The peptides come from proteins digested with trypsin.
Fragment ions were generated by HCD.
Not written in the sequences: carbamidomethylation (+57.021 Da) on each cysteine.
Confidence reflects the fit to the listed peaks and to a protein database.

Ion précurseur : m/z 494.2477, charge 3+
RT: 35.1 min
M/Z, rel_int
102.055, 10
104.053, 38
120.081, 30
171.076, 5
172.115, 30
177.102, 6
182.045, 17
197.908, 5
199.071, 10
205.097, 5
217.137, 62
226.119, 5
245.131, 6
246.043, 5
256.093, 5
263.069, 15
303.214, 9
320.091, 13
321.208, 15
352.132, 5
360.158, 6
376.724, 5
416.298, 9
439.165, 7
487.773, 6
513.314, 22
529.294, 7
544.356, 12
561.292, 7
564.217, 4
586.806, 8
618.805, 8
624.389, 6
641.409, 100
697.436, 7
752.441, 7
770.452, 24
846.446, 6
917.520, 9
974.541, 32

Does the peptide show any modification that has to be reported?
Yes. What should be reported: oxidation on M4.

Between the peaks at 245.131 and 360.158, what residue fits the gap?
The residue matching the gap of 115.027 is aspartate (D), residue mass 115.027.

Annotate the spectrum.
y2 303.214, y3 416.298, y4 544.356, y5 641.409, y5^2 321.208, y6 770.452, y7 917.520, y8 974.541, y8^2 487.773, y9^2 561.292, y10^2 618.805, b2 245.131, b3 360.158, b5 564.217, y5-NH3 624.389, y6-H2O 752.441, y6-H2O^2 376.724, y9-CH4SO^2 529.294, y10-CH4SO^2 586.806, a2 217.137, internal GF-CO 177.102, internal GF 205.097, internal PQ 226.119, internal DM[+15.9949] 263.069, internal DM[+15.9949]G 320.091, internal M[+15.9949]GF 352.132, imm E 102.055, imm M 104.053, imm F 120.081

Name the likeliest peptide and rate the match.
MLDM[+15.9949]GFEPQIRK - 0.99

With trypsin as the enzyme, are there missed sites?
It contains 1, located after R11.

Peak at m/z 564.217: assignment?
For m/z 564.217, the assignment is b5: the first 5 residues (MLDMG), charge 1+.